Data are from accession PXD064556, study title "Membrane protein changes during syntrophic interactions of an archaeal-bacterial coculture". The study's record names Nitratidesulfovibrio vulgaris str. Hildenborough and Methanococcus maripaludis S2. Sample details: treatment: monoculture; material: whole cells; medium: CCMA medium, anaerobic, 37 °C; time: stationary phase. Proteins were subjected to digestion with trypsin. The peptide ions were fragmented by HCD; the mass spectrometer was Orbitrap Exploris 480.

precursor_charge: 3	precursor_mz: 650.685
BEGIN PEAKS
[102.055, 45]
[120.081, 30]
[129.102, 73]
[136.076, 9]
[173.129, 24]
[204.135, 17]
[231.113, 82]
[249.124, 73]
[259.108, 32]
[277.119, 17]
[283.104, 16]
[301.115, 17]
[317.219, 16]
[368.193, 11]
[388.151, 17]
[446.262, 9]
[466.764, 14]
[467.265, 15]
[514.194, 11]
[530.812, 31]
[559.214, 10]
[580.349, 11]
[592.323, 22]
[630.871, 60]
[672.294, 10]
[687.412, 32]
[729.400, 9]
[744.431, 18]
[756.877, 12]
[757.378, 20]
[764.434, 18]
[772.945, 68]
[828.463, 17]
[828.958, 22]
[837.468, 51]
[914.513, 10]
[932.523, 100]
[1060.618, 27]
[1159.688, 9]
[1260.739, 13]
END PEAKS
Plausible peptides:
- EFEGNITVKPNFKELGK [almost certain, 99%]
PTMs: none
Intensity explained: 83%
Bond coverage: 11 of 16
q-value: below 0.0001
Protein: Isoleucine--tRNA ligase (ileS, Q6LX78)
Observed mass: 1949.033 Da
Order not fixed by the main ion series: E1-F2, P10-K13, G16-K17
Fragment annotation: 102.055 [a1], 120.081 [F immonium], 129.102 [y1-H2O], 204.135 [y2], 249.124 [a2], 259.108 [b2-H2O], 277.119 [b2], 283.104 [internal EGN-H2O], 301.115 [internal EGN], 317.219 [y3], 388.151 [b3-H2O], 446.262 [y4], 466.764 [y8(2+)], 467.265 [y8(2+) M+1], 530.812 [y9(2+)], 559.214 [b5-H2O], 580.349 [y10(2+)], 630.871 [y11(2+)], 672.294 [b6-H2O], 687.412 [y12(2+)], 729.400 [internal PNFKEL], 744.431 [y13(2+)], 764.434 [y14-NH3(2+)], 772.945 [y14(2+)], 828.463 [y15-H2O(2+)], 828.958 [y15-NH3(2+)], 837.468 [y15(2+)], 914.513 [y8-H2O], 932.523 [y8], 1060.618 [y9], 1159.688 [y10], 1260.739 [y11]